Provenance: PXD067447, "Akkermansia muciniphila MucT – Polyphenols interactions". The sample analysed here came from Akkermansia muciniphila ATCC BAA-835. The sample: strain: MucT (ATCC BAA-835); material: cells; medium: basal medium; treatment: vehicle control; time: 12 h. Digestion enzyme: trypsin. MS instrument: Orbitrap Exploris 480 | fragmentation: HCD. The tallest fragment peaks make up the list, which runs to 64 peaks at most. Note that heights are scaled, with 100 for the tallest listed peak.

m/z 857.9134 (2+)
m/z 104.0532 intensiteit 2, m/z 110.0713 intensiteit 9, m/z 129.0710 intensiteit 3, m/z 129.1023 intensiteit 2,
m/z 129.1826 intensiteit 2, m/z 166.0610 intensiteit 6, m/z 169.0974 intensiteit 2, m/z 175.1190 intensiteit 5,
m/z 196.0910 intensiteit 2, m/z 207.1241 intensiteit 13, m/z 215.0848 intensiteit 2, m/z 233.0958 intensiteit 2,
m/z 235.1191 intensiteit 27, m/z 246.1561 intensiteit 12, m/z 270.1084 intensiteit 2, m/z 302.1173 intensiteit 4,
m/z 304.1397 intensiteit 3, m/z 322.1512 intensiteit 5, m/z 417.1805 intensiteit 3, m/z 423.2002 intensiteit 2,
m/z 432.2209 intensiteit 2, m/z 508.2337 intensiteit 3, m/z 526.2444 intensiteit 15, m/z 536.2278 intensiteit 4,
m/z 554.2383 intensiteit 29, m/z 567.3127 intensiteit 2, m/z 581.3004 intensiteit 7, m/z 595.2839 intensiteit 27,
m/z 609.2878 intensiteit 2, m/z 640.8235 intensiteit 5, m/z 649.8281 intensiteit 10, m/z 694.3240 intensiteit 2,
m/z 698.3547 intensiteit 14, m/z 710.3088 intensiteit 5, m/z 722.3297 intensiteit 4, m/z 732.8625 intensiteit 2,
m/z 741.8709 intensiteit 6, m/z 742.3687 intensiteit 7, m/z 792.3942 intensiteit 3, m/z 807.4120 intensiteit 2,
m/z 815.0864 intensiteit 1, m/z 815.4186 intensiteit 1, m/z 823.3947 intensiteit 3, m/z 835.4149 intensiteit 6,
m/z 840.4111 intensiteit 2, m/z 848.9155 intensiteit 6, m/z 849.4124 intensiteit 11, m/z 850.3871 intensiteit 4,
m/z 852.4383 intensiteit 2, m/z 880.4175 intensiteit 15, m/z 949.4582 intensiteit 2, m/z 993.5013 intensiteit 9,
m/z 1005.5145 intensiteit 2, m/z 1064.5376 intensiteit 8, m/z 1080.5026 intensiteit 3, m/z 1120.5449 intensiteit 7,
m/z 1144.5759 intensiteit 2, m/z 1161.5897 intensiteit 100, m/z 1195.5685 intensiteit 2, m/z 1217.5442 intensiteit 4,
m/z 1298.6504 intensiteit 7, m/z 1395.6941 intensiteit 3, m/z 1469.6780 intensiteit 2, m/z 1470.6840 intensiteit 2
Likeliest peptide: MTSPHPALGIDYGEAR
Probability: 99%
Alternatives: n/a
Molecular formula: C74H115N21O24S
Monoisotopic mass: 1713.8145 Da
Intensity explained: 89%
Cleavages seen: 14 of 15
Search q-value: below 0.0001
Species: Akkermansia muciniphila
Residues the ladder does not order: G13-E14
Assignments:
m/z 104.0532 intensiteit 2 "imm. M", m/z 110.0713 intensiteit 9 "imm. H", m/z 129.0710 intensiteit 3 "unassigned", m/z 129.1023 intensiteit 2 "unassigned",
m/z 129.1826 intensiteit 2 "unassigned", m/z 166.0610 intensiteit 6 "unassigned", m/z 169.0974 intensiteit 2 "internal-PA", m/z 175.1190 intensiteit 5 "y1",
m/z 196.0910 intensiteit 2 "unassigned", m/z 207.1241 intensiteit 13 "internal-PH-CO", m/z 215.0848 intensiteit 2 "b2-H2O", m/z 233.0958 intensiteit 2 "b2",
m/z 235.1191 intensiteit 27 "internal-PH", m/z 246.1561 intensiteit 12 "y2", m/z 270.1084 intensiteit 2 "unassigned", m/z 302.1173 intensiteit 4 "b3-H2O",
m/z 304.1397 intensiteit 3 "internal-SPH-H2O", m/z 322.1512 intensiteit 5 "internal-SPH", m/z 417.1805 intensiteit 3 "b4", m/z 423.2002 intensiteit 2 "internal-TSPH",
m/z 432.2209 intensiteit 2 "y4", m/z 508.2337 intensiteit 3 "unassigned", m/z 526.2444 intensiteit 15 "a5", m/z 536.2278 intensiteit 4 "b5-H2O",
m/z 554.2383 intensiteit 29 "b5", m/z 567.3127 intensiteit 2 "internal-PALGID", m/z 581.3004 intensiteit 7 "y11^2+", m/z 595.2839 intensiteit 27 "y5",
m/z 609.2878 intensiteit 2 "unassigned", m/z 640.8235 intensiteit 5 "y12-H2O^2+", m/z 649.8281 intensiteit 10 "y12^2+", m/z 694.3240 intensiteit 2 "unassigned",
m/z 698.3547 intensiteit 14 "y13^2+", m/z 710.3088 intensiteit 5 "y6", m/z 722.3297 intensiteit 4 "b7", m/z 732.8625 intensiteit 2 "y14-H2O^2+",
m/z 741.8709 intensiteit 6 "y14^2+", m/z 742.3687 intensiteit 7 "y14^2+ isotope", m/z 792.3942 intensiteit 3 "y15^2+", m/z 807.4120 intensiteit 2 "unassigned",
m/z 815.0864 intensiteit 1 "unassigned", m/z 815.4186 intensiteit 1 "unassigned", m/z 823.3947 intensiteit 3 "y7", m/z 835.4149 intensiteit 6 "b8",
m/z 840.4111 intensiteit 2 "unassigned", m/z 848.9155 intensiteit 6 "precursor-H2O^2+", m/z 849.4124 intensiteit 11 "precursor-H2O^2+ isotope", m/z 850.3871 intensiteit 4 "unassigned",
m/z 852.4383 intensiteit 2 "unassigned", m/z 880.4175 intensiteit 15 "y8", m/z 949.4582 intensiteit 2 "unassigned", m/z 993.5013 intensiteit 9 "y9",
m/z 1005.5145 intensiteit 2 "b10", m/z 1064.5376 intensiteit 8 "y10", m/z 1080.5026 intensiteit 3 "unassigned", m/z 1120.5449 intensiteit 7 "b11",
m/z 1144.5759 intensiteit 2 "unassigned", m/z 1161.5897 intensiteit 100 "y11", m/z 1195.5685 intensiteit 2 "unassigned", m/z 1217.5442 intensiteit 4 "unassigned",
m/z 1298.6504 intensiteit 7 "y12", m/z 1395.6941 intensiteit 3 "y13", m/z 1469.6780 intensiteit 2 "b14", m/z 1470.6840 intensiteit 2 "b14 isotope"